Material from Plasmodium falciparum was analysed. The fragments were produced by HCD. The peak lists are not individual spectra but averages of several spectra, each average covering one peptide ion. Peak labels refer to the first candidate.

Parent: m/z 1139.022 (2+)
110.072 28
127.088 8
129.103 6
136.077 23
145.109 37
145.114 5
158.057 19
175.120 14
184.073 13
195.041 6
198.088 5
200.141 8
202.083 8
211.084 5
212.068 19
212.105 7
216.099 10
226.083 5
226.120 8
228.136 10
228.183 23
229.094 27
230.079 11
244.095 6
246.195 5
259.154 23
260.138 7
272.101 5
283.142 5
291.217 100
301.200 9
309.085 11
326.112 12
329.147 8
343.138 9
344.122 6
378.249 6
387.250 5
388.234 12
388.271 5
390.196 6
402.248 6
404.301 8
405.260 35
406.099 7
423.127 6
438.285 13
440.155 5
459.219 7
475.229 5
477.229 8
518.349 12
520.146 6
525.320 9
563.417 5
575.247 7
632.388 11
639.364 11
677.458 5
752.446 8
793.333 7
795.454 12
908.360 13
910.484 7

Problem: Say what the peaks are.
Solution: {"291.22": "y1 +K[+144.1021]", "405.26": "y2 +N", "518.35": "y3 +L", "632.39": "y4 +N", "795.45": "y5 +Y", "910.48": "y6 +D", "259.15": "b1 +[+144.1021]-N", "390.20": "b2 +M", "477.23": "b3 +S", "793.33": "b6 +SND", "908.36": "b7 +D", "387.25": "y2-H2O", "388.23": "y2-NH3", "459.22": "b3-H2O", "136.08": "Imm-Y", "145.11": "whole tag"}

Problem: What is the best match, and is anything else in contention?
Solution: {"[+144.1021]-NMSSNDDMNTIDYNLNK[+144.1021]": "99%"}

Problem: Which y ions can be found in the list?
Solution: y1, y2, y3, y4, y5 and y6.

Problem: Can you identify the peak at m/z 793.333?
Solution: Assignment for m/z 793.333: b6, i.e. the first 6 residues (NMSSND), charge 1+.

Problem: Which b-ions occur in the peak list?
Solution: b1, b2, b3, b6 and b7.